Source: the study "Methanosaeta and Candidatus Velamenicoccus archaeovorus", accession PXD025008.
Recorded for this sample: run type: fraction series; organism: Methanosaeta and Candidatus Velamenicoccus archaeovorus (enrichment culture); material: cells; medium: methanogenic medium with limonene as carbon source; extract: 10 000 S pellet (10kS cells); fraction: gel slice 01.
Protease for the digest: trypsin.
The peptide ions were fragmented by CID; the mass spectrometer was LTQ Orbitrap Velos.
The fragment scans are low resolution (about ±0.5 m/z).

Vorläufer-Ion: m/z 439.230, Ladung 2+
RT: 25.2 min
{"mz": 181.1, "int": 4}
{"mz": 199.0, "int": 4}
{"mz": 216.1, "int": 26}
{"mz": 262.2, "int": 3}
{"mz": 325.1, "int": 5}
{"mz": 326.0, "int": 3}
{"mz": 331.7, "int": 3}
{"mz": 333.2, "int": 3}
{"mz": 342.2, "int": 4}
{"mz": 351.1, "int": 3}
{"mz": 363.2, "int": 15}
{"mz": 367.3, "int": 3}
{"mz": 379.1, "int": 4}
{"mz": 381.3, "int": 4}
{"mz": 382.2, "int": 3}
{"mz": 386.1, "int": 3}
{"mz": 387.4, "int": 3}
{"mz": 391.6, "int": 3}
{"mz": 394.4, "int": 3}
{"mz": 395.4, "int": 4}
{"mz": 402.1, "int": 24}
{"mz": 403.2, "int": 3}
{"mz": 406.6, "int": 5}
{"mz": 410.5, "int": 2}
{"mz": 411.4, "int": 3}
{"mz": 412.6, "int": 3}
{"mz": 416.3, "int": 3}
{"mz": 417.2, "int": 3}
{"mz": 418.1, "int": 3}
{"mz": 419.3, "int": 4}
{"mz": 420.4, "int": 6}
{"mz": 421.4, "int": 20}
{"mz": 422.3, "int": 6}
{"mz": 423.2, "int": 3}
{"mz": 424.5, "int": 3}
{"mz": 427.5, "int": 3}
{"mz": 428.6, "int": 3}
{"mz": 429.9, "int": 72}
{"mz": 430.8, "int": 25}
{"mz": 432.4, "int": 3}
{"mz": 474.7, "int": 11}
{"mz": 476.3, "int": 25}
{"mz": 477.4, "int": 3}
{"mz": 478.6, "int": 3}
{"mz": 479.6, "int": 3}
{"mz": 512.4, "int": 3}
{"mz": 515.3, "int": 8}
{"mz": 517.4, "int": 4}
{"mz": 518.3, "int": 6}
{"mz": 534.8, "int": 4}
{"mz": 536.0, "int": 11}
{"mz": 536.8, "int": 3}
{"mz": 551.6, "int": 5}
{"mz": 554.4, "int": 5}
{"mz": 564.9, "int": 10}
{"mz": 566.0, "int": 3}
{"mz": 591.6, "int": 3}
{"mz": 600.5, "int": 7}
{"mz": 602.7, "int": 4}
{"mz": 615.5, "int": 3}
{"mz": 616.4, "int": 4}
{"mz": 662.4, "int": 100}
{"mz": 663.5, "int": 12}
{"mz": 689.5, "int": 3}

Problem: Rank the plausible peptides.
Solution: SQWITSR
Conf.: 0.98
Lower-ranked matches: -

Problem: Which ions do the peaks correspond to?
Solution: {"662.4": "y(5)", "429.9": "precursor-H2O 2+", "216.1": "b(2)", "476.3": "y(4)", "402.1": "b(3)", "363.2": "y(3)", "663.5": "y(5) isotope", "515.3": "b(4)", "616.4": "b(5)", "199.0": "b(2)-NH3", "403.2": "b(3) isotope", "477.4": "y(4) isotope", "262.2": "y(2)"}